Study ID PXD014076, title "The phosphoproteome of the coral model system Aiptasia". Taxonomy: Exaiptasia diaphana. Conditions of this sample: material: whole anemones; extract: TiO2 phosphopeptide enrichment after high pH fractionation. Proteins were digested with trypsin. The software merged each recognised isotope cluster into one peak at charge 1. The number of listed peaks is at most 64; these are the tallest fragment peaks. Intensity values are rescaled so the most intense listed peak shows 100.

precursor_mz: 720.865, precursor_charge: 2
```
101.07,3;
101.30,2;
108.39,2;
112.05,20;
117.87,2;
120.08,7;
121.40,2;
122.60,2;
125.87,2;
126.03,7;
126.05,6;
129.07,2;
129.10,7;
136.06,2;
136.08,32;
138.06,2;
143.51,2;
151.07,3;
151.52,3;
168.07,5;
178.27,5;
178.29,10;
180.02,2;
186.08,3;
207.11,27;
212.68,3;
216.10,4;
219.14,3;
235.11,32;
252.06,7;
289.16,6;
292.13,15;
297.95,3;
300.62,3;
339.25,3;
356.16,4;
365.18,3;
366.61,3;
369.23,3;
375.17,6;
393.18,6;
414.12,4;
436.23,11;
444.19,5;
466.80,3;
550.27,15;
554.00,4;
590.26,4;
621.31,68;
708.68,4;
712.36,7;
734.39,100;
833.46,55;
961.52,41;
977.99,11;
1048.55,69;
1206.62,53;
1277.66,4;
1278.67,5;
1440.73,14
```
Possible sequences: {"YAGTSQVLANFNR": "high, 99%"}
Molecular formula: C63H97N19O20; Calculated monoisotopic mass: 1439.7157 Da; Share of listed intensity explained: 80%; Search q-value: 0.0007; Source protein: Uncharacterized protein (A0A913YGY0); Observed mass: 1439.715 Da; Residues the ladder does not order: N12-R13
Assigned peaks: 101.07 is imm. Q; 120.08 is imm. F; 129.07 is internal-AG; 136.08 is imm. Y; 207.11 is a2; 216.10 is internal-SQ; 235.11 is b2; 289.16 is y2; 292.13 is b3; 365.18 is a4; 375.17 is b4-H2O; 393.18 is b4; 436.23 is y3; 550.27 is y4; 590.26 is b6-H2O; 621.31 is y5; 712.36 is precursor-NH3++; 734.39 is y6; 833.46 is y7; 961.52 is y8; 1048.55 is y9; 1206.62 is y11; 1277.66 is y12; 1278.67 is y12 isotope; 1440.73 is precursor